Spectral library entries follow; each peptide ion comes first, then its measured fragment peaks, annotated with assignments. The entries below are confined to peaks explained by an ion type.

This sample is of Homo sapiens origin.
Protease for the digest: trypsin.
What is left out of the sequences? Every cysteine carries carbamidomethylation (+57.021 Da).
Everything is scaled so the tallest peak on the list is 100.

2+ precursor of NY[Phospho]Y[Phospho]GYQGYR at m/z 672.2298
358.078 50 <b2>
395.203 100 <y3>
523.263 17 <y4>
601.115 21 <b3>
658.131 45 <b4>
663.222 40 <p-18(2+)>
686.327 72 <y5>
743.353 18 <y6>
986.379 63 <y7>
Certainty: 99%

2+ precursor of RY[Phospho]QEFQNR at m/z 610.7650
500.210 19 <a3>
528.193 13 <b3>
561.784 20 <p-98(2+)>
564.290 62 <y4>
601.769 21 <p-18(2+)>
602.252 100 <p-17(2+)>
639.227 12 <b4-18>
657.242 21 <b4>
821.386 20 <y6>
915.338 10 <b6-17>
932.371 12 <b6>
1046.407 36 <b7>
1064.427 7 <y7>
Certainty: 99%

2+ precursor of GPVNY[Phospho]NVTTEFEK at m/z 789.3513
368.196 33 <b4>
423.227 31 <y3>
472.123 29 <int NY[Phospho]N>
552.265 26 <y4>
653.310 91 <y5>
662.780 37 <y10(2+)>
740.357 71 <p-98(2+)>
754.360 78 <y6>
760.844 21 <y12(2+)>
780.339 35 <p-18(2+)>
780.835 100 <p-17(2+)>
824.331 14 <b7>
853.438 17 <y7>
908.350 18 <b8-17>
925.375 14 <b8>
967.472 48 <y8>
1285.518 23 <b11-17>
1324.540 33 <y10>
1431.590 29 <b12>
Certainty: 99%